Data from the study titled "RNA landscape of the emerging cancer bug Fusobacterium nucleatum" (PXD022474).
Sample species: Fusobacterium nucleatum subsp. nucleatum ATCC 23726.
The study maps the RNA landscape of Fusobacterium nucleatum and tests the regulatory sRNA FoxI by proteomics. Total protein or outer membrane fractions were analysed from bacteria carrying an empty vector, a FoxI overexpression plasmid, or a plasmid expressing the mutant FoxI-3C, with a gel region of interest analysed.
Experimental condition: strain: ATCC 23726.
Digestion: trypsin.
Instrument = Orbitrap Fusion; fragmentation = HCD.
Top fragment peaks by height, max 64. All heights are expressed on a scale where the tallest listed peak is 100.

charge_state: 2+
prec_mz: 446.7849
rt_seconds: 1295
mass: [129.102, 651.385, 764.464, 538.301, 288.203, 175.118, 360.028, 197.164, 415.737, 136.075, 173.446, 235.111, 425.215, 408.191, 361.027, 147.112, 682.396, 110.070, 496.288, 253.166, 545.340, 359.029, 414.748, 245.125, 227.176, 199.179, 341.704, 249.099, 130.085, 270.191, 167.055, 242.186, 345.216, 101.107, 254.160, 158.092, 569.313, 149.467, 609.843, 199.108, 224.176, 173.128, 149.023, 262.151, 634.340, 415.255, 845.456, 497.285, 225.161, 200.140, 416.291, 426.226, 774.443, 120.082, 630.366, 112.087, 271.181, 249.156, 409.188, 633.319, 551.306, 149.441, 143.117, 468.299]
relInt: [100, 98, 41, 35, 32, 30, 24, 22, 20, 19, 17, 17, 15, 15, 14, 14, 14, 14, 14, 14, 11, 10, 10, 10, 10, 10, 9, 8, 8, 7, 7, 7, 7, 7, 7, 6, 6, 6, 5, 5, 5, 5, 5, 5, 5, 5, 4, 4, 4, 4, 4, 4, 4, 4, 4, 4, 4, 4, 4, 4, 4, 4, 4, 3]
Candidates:
- KIIIYSR (confidence 99%)
Modified residues: none | Chemical formula: C42H73N11O10 | Precursor error: +1.2 ppm | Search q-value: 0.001 | Source protein: UDP-N-acetylglucosamine 4,6-dehydratase (pseB, D5RFG3) | Organism: Fusobacterium nucleatum
Ions assigned: y(5) at 651.385, y(6) at 764.464, y(4) at 538.301, y(1) at 175.118, imm Y at 136.075, y(3) at 425.215, y(3)-NH3 at 408.191, y(2)-NH3 at 245.125, b(2) at 242.186, a(1) at 101.107, y(1)-NH3 at 158.092, b(2)-H2O at 224.176, y(2) at 262.151, b(2)-NH3 at 225.161, imm R-NH3 at 112.087